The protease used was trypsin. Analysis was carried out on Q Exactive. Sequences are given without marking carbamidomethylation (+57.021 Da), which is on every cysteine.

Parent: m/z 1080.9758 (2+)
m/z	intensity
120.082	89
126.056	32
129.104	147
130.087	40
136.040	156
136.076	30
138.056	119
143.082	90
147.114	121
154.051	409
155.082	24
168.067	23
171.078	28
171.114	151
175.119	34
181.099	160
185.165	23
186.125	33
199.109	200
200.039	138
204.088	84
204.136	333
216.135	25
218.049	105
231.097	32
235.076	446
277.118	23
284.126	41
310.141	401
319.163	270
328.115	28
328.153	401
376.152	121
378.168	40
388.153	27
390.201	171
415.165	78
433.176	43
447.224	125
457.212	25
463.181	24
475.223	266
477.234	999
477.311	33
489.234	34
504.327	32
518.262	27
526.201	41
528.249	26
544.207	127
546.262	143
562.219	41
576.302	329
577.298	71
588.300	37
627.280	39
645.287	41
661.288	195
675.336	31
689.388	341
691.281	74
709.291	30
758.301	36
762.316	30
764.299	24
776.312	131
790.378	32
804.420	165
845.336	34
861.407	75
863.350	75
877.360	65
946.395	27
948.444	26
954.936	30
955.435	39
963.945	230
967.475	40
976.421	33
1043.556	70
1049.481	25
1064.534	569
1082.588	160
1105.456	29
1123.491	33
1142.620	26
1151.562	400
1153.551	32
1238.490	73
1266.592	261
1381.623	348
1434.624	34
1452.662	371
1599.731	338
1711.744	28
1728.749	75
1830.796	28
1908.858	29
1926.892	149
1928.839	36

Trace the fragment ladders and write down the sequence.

Precursor at m/z 1080.9758 and 2+, hence neutral mass 2159.937 Da.

The y-ion series, read from the C-terminus, with a start of 19.018 (water plus a proton):
y1 147.114: +128.096 = K
y2 204.136: +57.022 = G
y3 319.163: +115.027 = D
y4 390.201: +71.038 = A
y5 477.234: +87.033 = S
y6 576.302: +99.068 = V
y7 689.388: +113.086 = L/I
y8 804.420: +115.032 = D
y9 967.475: +163.055 = Y
y10 1064.534: +97.059 = P
y11 1151.562: +87.028 = S
y12 1266.592: +115.030 = D
y13 1381.623: +115.031 = D
y14 1452.662: +71.039 = A
y15 1599.731: +147.069 = F
y ion 1926.892: +327.161 = a gap of unknown composition
Last y ion to whole peptide (MH+): 234.05 = a gap that may be M(+15.99) + S (this step gives no order)

From a start of one proton (1.007), the b ions read from the N-terminal end:
b2 235.076: +234.069 = a gap that may be M(+15.99) + S (this step gives no order)
b4 433.176: +198.100 = a gap that may be P + T (this step gives no order)
b5 562.219: +129.043 = E
b6 709.291: +147.072 = F

Partial sequence: <gap 234.069><gap 198.100>EFADDSPYDLVSADGK. Leu and Ile weigh the same, so both are written L.

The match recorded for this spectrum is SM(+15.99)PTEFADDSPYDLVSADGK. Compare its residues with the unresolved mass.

234.069 Da is SM(+15.99), whose residues add up to 234.067.
198.100 Da is PT, whose residues add up to 198.100.
Its calculated mass is 2159.920 Da, and the precursor gives 2159.937.

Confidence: firm, 99%
Peak assignments: {"120.082": "Imm-F", "129.104": "y1-H2O", "130.087": "y1-NH3", "136.076": "Imm-Y", "147.114": "y1", "171.078": "b2-CH4SO", "171.114": "int(PT-CO)", "181.099": "int(PT-H2O)", "186.125": "y2-H2O", "199.109": "int(PT)", "204.136": "y2", "231.097": "int(TE)", "235.076": "b2", "277.118": "int(EF)", "310.141": "int(PTE-H2O)", "319.163": "y3", "328.153": "int(PTE)", "376.152": "int(PYD)", "378.168": "int(TEF)", "390.201": "y4", "415.165": "b4-H2O", "433.176": "b4", "475.223": "int(PTEF)", "477.234": "y5", "489.234": "int(PYDL)", "544.207": "b5-H2O", "546.262": "int(PTEFA)", "562.219": "b5", "576.302": "y6", "661.288": "int(PTEFAD)", "675.336": "int(PYDLVS)", "689.388": "y7", "691.281": "b6-H2O", "709.291": "b6", "762.316": "b7-H2O", "804.420": "y8", "954.936": "y18-H2O++", "955.435": "y18-NH3++", "963.945": "y18++", "967.475": "y9", "1064.534": "y10", "1151.562": "y11", "1266.592": "y12", "1381.623": "y13", "1452.662": "y14", "1599.731": "y15", "1711.744": "y16-NH3", "1908.858": "y18-H2O", "1926.892": "y18"}